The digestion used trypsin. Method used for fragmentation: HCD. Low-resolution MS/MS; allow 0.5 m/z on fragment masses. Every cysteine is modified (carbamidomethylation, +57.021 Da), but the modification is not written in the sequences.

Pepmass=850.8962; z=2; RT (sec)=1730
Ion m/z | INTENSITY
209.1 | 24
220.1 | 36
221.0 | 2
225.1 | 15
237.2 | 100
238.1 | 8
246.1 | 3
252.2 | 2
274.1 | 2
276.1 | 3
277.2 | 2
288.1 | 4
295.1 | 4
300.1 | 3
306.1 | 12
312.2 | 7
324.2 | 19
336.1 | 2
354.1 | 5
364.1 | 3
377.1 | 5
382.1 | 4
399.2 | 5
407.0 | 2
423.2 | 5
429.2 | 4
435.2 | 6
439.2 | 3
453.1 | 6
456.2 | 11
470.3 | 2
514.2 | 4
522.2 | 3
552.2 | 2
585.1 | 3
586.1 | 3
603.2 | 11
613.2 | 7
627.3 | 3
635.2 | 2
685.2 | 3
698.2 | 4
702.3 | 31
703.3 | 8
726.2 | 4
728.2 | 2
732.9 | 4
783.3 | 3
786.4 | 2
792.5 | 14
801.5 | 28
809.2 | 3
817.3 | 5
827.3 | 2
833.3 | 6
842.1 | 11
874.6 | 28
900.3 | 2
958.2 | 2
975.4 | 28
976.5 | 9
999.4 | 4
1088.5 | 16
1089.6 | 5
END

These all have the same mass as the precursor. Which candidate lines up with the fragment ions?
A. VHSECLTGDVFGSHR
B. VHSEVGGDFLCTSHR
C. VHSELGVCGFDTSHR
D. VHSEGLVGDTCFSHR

A: VHSECLTGDVFGSHR. The counts of b and y ions that match are 18 for A, 8 for B, 8 for C and 7 for D.

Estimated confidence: 0.99
Interpreted peaks: a2 209.1; b2 237.2; y2-NH3 295.1; b3-H2O 306.1; y2 312.2; b3 324.2; y3 399.2; b4-H2O 435.2; y4-NH3 439.2; b4 453.1; y4 456.2; y5 603.2; b5 613.2; a6 698.2; y6 702.3; y6 isotope 703.3; y13^2 732.9; y14-H2O^2 792.5; y14^2 801.5; y7 817.3; b7 827.3; precursor-H2O^2 842.1; y8 874.6; y9 975.4; y9 isotope 976.5; b9 999.4; y10 1088.5; y10 isotope 1089.6